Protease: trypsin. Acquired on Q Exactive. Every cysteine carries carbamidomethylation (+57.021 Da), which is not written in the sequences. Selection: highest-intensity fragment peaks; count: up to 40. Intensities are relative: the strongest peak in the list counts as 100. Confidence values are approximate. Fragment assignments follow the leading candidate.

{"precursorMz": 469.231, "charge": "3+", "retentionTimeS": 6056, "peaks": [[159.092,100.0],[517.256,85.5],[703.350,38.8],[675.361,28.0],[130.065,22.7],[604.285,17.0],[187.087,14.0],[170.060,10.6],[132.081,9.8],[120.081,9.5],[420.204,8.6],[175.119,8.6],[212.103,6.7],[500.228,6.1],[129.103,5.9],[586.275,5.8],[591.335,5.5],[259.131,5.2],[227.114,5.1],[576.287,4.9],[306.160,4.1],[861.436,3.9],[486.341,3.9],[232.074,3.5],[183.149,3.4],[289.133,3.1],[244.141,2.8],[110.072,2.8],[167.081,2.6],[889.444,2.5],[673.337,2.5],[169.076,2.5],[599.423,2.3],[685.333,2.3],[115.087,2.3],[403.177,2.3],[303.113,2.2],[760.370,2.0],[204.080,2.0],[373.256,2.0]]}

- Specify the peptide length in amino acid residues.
  Length: 11 residues.

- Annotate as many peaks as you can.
  175.119 -> y1, 306.160 -> y2, 420.204 -> y3, 244.141 -> b2, 517.256 -> b4, 259.131 -> b4²⁺, 604.285 -> b5, 703.350 -> b6, 889.444 -> b7, 289.133 -> y2-NH3, 403.177 -> y3-NH3, 227.114 -> b2-NH3, 500.228 -> b4-NH3, 586.275 -> b5-H2O, 576.287 -> a5, 675.361 -> a6, 861.436 -> a7, 212.103 -> PN internal, 159.092 -> imm W

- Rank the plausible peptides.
  1. SRWSSVWPNMR, 99%